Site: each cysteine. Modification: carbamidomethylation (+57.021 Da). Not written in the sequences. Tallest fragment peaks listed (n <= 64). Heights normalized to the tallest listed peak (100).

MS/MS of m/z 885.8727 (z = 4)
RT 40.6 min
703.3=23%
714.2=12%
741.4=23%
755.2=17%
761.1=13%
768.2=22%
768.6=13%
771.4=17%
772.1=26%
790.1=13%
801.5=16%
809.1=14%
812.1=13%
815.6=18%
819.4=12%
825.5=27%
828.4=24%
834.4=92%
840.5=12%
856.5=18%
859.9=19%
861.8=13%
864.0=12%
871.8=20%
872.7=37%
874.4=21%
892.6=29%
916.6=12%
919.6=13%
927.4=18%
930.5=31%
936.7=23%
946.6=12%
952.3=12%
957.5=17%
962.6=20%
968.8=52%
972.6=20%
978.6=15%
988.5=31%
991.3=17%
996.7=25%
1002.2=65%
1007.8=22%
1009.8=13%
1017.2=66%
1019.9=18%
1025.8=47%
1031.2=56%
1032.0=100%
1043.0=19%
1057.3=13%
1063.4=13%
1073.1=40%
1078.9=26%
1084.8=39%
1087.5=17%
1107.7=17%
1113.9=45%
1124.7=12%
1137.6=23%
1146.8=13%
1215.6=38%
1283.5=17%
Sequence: DSSCSTNNGGCKQICENSPTKGAVCSCVSGYR (99%)
Chemical formula: C136H222N46O55S5 | Precursor error: +0.7 ppm | Matched intensity: 30% | Bonds covered: 13 of 31 | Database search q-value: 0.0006 | Source protein: Coagulation factor IX-like (LOC110084966, A0A6J0UIC3) | Measured neutral mass: 3539.462 Da | Stretches of unproven order: D1-S2, N8-Q13, I14-C15, E16-K21, G22-A23, C27-R32
Peak annotations:
741.4,y6
828.4,y7
988.5,y8
1087.5,y9
1215.6,y11
936.7,y17^2+
1073.1,y19^2+
930.5,y25^3+
968.8,y26^3+
1002.2,y27^3+
1031.2,y28^3+
1084.8,y29^3+
1113.9,y30^3+

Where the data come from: Organism of origin: Pogona vitticeps. Enzyme: trypsin. The spectra were recorded on Orbitrap Fusion Lumos. Expect fragment mass errors of up to 0.5 m/z.